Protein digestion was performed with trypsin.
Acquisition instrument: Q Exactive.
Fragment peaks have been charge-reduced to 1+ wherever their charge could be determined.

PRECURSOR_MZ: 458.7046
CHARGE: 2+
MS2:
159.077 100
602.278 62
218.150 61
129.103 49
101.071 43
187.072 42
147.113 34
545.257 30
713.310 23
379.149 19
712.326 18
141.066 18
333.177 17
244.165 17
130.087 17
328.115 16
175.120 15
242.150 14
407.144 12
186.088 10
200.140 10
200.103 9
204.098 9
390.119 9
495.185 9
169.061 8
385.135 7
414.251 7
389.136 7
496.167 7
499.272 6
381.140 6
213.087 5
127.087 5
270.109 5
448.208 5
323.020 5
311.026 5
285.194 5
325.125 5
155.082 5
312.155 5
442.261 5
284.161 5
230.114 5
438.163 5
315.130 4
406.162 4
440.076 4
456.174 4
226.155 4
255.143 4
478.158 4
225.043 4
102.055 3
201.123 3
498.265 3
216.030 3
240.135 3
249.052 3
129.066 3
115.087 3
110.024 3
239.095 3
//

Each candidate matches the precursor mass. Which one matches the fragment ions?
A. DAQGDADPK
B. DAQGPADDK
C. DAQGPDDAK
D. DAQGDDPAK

Answer C: DAQGPDDAK. How many b and y ions match? 6 for A, 6 for B, 8 for C and 6 for D.

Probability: 99%
Annotation:
| m/z | ion |
|---|---|
| 101.071 | immonium Q |
| 127.087 | int(GP-CO) |
| 129.103 | y1-H2O |
| 130.087 | y1-NH3 |
| 147.113 | y1 |
| 155.082 | int(GP) |
| 159.077 | a2 |
| 169.061 | b2-H2O |
| 186.088 | int(QG) |
| 187.072 | b2 |
| 200.103 | int(AQ) |
| 200.140 | y2-H2O |
| 201.123 | y2-NH3 |
| 213.087 | int(PD) |
| 218.150 | y2 |
| 270.109 | int(GPD) |
| 315.130 | b3 |
| 328.115 | int(PDD) |
| 333.177 | y3 |
| 385.135 | int(GPDD) |
| 448.208 | y4 |
| 545.257 | y5 |
| 602.278 | y6 |
| 712.326 | y7-H2O |
| 713.310 | y7-NH3 |